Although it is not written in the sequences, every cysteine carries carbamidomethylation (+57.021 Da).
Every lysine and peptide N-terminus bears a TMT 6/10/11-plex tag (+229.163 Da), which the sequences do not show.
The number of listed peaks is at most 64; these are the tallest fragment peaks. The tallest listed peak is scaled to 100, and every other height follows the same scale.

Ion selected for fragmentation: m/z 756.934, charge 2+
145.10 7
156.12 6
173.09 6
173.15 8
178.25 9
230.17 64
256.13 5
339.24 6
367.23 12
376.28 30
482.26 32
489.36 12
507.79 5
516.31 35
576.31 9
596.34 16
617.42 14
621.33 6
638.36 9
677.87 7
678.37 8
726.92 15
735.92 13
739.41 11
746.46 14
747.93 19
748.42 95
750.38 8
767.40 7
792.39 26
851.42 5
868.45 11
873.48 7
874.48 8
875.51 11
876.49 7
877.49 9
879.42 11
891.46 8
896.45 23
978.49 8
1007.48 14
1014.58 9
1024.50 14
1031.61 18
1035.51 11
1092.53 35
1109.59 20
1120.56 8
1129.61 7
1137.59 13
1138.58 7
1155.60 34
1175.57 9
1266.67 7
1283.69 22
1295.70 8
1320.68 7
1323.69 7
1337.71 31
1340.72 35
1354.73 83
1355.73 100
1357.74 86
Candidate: HDREEQLK, probability 0.99
Modifications: only the fixed ones
Elemental formula: C59[13C]8H111N17[15N]2O20
Explained intensity: 45%
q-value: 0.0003
Neutral mass: 1511.853 Da
Order not fixed by the main ion series: none
Interpreted peaks: 748.42 is parent-NH3^2+, 230.17 is tag ion, 516.31 is y6^2+, 482.26 is b2, 376.28 is y1, 896.45 is b5, 1109.59 is a7, 747.93 is parent-H2O^2+, 1031.61 is y6, 1024.50 is b6, 1007.48 is b6-NH3, 746.46 is y4, 617.42 is y3, 1137.59 is b7, 367.23 is b1, 489.36 is y2, 739.41 is a4, 875.51 is y5, 879.42 is b5-NH3, 868.45 is a5, 638.36 is b3, 1014.58 is y6-NH3, 1120.56 is b7-NH3, 750.38 is b4-NH3, 1129.61 is y7-NH3, 767.40 is b4, 339.24 is a1, 621.33 is b3-NH3, 507.79 is y6-NH3^2+

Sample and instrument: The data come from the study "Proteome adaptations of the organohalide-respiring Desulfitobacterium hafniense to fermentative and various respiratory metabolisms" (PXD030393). The analysed material came from Desulfitobacterium hafniense DCB-2. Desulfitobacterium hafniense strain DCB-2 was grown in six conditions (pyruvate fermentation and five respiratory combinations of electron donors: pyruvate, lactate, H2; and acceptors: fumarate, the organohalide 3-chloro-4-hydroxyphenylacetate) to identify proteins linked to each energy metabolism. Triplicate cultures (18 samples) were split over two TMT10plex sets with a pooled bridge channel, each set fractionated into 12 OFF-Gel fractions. Conditions of this sample: strain: DCB-2; material: cells; extract: OFF-Gel peptide fraction; fraction: 05. For digestion, trypsin was used. MS/MS on Orbitrap Fusion Lumos, fragmentation by HCD.